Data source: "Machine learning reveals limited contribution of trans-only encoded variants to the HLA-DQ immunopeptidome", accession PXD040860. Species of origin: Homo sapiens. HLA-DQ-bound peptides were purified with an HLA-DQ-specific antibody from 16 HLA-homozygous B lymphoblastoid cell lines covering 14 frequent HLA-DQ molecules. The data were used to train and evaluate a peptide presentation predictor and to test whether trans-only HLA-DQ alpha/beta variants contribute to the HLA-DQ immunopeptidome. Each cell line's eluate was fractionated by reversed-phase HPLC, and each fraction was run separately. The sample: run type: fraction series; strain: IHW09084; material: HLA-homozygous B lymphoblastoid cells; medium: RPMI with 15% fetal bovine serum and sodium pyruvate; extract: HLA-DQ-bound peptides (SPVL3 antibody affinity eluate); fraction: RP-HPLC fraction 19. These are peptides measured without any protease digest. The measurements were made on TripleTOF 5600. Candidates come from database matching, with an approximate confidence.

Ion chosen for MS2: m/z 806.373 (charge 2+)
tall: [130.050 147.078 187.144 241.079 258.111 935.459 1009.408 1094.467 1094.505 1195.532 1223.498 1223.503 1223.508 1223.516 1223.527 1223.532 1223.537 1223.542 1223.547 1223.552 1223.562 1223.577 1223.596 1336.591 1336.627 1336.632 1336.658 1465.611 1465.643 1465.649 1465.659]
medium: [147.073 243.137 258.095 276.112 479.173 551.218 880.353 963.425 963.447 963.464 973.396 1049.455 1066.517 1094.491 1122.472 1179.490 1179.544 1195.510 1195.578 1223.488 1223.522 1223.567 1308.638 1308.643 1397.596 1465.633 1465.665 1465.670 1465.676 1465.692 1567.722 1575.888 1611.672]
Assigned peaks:
258.111	y2-H2O
1223.537	b10
187.144	a2
147.078	y1
130.050	y1-NH3
1336.627	b11
935.459	a8
963.447	b8
1094.491	b9
1122.472	y9-NH3
1397.596	y11
1465.665	b12
Putative IDs:
1) TLEENRGYMEIEQ: near certain
Theoretical neutral mass: 1610.7246 Da | Intensity explained: 22% | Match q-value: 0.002 | Protein match: Keratinocyte-associated transmembrane protein 2 (KCT2, Q8NC54) | Position in protein: 168-180 | Observed mass: 1610.731 Da